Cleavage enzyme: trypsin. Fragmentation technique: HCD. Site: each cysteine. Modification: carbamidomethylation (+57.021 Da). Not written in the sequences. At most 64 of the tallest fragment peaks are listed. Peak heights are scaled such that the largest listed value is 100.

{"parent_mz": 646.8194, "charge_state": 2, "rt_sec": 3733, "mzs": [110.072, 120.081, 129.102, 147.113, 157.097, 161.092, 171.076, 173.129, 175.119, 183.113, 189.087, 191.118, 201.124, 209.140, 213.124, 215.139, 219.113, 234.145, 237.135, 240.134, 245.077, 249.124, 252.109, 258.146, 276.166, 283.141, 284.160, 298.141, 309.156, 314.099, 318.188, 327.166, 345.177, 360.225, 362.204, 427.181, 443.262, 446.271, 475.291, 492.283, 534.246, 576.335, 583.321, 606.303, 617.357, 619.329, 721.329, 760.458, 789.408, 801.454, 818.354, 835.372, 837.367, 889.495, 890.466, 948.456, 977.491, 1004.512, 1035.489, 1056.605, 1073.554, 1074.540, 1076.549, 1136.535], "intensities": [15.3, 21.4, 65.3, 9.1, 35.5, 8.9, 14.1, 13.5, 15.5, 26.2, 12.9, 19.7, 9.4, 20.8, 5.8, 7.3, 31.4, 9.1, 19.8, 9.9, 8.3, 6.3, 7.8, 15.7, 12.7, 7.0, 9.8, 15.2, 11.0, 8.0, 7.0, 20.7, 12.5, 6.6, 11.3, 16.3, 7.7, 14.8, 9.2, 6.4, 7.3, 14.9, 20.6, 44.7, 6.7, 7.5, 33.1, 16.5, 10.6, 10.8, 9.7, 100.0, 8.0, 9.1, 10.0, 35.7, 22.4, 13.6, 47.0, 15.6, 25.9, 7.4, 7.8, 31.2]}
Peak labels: 175.119 y_1; 276.166 y_2; 446.271 y_4; 606.303 y_5; 721.329 y_6; 835.372 y_7; 948.456 y_8; 1035.489 y_9; 1136.535 y_10; 157.097 b_2; 258.146 b_3; 345.177 b_4; 818.354 y_7-17; 240.134 b_3-18; 327.166 b_4-18; 129.102 a_2; 161.092 int. TS-28; 171.076 int. TS-18; 173.129 int. VT-28; 183.113 int. VT-18; 189.087 int. TS; 201.124 int. VT; 215.139 int. LT
Proposed peptide: GVTSLNDCGLTR
Reliability: confident, 99%
Next best: none
Chemical formula: C51H89N17O20S
Calculated monoisotopic mass: 1291.6190 Da
Precursor mass error: +4.0 ppm
Intensity explained: 54%
Bond coverage: 9 of 11
Neutral mass: 1291.624 Da